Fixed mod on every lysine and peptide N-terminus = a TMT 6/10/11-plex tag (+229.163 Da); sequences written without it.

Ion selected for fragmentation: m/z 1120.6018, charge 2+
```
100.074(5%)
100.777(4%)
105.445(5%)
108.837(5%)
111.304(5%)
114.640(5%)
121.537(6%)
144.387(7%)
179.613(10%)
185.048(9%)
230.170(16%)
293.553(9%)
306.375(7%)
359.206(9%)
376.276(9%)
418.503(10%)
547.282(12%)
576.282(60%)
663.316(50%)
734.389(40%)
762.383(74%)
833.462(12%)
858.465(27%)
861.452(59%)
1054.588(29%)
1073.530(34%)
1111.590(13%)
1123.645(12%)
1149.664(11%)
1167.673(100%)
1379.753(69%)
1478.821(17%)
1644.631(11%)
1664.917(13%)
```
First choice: GSSDSVVPDLPVPTLSTPSR, fairly confident
Calculated monoisotopic mass: 2239.1899 Da
Mass error: -0.4 ppm
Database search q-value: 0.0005
Protein: LIM domain 7 (LMO7, A0A8C0QLF0)
Neutral mass: 2239.189 Da
Order not fixed by the main ion series: G1-D4, P8-D9, P11-V12, P13-L15, S16-T17, P18-R20
What each peak is: 230.17 = tag ion | 359.21 = y3 | 547.28 = y5 | 576.28 = b4 | 663.32 = b5 | 734.39 = a6 | 762.38 = b6 | 833.46 = a7 | 858.47 = y8 | 861.45 = b7 | 1054.59 = y10 | 1073.53 = b9 | 1111.59 = precursor-H2O++ | 1149.66 = y11-H2O | 1167.67 = y11 | 1379.75 = y13 | 1478.82 = y14 | 1664.92 = y16

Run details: The sample derives from Canis lupus familiaris. Recorded for this sample: strain: MDCK-II. Protease: trypsin. Instrument | Orbitrap Fusion Lumos.